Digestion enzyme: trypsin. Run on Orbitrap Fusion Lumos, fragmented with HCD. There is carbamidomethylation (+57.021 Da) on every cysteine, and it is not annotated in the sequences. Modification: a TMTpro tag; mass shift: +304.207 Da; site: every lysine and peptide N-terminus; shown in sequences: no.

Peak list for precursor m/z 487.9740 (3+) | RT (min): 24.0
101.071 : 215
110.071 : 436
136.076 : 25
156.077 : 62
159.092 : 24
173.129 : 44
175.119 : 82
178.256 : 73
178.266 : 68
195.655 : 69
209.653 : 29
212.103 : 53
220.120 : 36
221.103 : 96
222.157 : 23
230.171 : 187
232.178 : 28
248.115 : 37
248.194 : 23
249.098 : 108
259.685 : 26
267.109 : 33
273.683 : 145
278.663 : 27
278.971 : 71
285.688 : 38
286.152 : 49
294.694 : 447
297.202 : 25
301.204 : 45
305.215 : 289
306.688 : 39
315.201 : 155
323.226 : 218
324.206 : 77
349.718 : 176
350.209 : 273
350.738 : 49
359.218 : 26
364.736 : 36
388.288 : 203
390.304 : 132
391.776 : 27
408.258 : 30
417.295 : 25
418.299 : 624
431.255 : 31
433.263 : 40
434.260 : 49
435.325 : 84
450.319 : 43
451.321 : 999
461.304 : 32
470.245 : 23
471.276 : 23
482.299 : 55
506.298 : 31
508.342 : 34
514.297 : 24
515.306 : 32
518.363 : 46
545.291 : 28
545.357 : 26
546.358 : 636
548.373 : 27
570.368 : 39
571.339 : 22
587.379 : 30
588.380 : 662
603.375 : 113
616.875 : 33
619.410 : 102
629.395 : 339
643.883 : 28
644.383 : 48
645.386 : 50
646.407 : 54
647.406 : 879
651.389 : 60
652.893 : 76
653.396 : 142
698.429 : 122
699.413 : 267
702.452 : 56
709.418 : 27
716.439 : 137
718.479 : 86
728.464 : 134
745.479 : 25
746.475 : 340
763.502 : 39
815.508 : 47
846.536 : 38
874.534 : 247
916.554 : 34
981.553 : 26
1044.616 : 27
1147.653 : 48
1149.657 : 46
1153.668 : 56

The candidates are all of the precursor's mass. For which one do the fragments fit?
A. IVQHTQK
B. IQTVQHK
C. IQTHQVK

IQTVQHK, listed as B.

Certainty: confident
Fragment annotation:
y1: 451.32
y2: 588.38
y2 2+: 294.69
y3: 716.44
y4: 815.51
y4 2+: 408.26
y5: 916.55
y6: 1044.62
b1: 418.30
b2: 546.36
b3: 647.41
b4: 746.48
b5: 874.53
b6 2+: 506.30
y2-H2O: 570.37
y3-H2O: 698.43
y3-NH3: 699.41
y3-NH3 2+: 350.21
y6-NH3 2+: 514.30
b3-H2O: 629.40
b4-H2O: 728.46
a1: 390.30
a2: 518.36
a3: 619.41
a4: 718.48
a5: 846.54
p-NH3 3+: 482.30
imm. Q: 101.07
imm. H: 110.07
tag ion: 305.22